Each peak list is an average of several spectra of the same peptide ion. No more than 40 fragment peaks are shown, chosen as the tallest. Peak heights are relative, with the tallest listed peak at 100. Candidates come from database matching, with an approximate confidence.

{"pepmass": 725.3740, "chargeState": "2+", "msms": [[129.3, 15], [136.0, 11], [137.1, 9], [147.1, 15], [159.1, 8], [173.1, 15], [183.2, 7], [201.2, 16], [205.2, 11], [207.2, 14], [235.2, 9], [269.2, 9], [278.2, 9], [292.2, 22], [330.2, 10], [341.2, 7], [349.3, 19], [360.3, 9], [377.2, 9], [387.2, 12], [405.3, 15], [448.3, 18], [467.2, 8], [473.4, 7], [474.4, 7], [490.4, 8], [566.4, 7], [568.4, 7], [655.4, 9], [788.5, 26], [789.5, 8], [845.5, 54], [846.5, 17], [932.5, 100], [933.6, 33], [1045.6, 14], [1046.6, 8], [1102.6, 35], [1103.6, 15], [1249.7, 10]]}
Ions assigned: 147.1 y1, 278.2 y2, 349.3 y3, 448.3 y4, 788.5 y7, 845.5 y8, 932.5 y9, 1045.6 y10, 1102.6 y11, 1249.7 y12, 201.2 b2, 405.3 b4, 183.2 b2-H2O, 330.2 b3-H2O, 387.2 b4-H2O, 173.1 a2, 377.2 a4, 490.4 a5, 789.5 y7 isotope, 846.5 y8 isotope, 933.6 y9 isotope, 1046.6 y10 isotope, 1103.6 y11 isotope
Sequence: LSFGLSGPNEVAMK
Reliability: high, 99%
Molecular formula: C64H104N16O20S
Backbone bonds with an ion: 10 of 13
Order taken from the database: L1-S2, P8-E10

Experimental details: Organism of origin: Zea mays. Fragmentation method: HCD. MS2 resolution: low (0.5 m/z tolerance).